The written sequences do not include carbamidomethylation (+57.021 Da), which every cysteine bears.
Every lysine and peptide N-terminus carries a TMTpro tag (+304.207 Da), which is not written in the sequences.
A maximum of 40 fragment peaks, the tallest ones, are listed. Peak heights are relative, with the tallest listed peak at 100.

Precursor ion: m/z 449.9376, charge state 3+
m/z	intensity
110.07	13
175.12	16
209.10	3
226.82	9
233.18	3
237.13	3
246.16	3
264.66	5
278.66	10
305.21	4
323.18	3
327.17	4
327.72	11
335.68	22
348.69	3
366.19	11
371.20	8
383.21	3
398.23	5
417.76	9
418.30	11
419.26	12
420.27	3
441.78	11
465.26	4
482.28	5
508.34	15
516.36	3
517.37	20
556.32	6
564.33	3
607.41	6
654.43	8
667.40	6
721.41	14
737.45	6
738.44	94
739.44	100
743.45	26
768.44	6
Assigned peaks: 508.34 y2; 607.41 y3; 419.26 b1; 556.32 b2; 278.66 b2²⁺; 335.68 b3²⁺; 371.20 b4²⁺; 327.17 b3-NH3²⁺; 110.07 immonium H; 305.21 whole tag
Peptide call: NHNAVGK 0.98
Modifications: only the fixed ones; Precursor mass error: -0.4 ppm; Explained intensity: 20%; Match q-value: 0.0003; Order taken from the database: G6-K7

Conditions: The enzyme used for digestion was trypsin. MS/MS acquired on Orbitrap Fusion Lumos.